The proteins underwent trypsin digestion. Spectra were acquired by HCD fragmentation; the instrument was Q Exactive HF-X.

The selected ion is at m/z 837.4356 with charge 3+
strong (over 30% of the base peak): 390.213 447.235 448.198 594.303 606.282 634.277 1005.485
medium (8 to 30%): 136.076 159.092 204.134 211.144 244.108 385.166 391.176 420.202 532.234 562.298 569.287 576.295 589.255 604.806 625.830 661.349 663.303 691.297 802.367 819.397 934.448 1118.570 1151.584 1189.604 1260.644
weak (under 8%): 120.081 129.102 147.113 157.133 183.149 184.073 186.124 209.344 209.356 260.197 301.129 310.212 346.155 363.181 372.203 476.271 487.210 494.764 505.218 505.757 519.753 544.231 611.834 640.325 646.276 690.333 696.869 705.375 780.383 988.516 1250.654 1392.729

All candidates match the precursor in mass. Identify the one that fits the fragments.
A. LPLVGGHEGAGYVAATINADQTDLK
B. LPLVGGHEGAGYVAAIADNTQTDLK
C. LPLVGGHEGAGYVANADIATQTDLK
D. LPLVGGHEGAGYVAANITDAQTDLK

Choose B, LPLVGGHEGAGYVAAIADNTQTDLK.

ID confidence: almost certain
What each peak is: y1-H2O = 129.10 | Y immonium = 136.08 | y1 = 147.11 | a2 = 183.15 | b2 = 211.14 | y2 = 260.20 | int. PLV = 310.21 | y4 = 476.27 | b11++ = 494.76 | b12++ = 576.30 | b13++ = 625.83 | b14++ = 661.35 | b15++ = 696.87 | y6 = 705.38 | y8 = 934.45 | b11 = 988.52 | y9 = 1005.49 | y10 = 1118.57 | b12 = 1151.58 | y11 = 1189.60 | b13 = 1250.65 | y12 = 1260.64 | b15 = 1392.73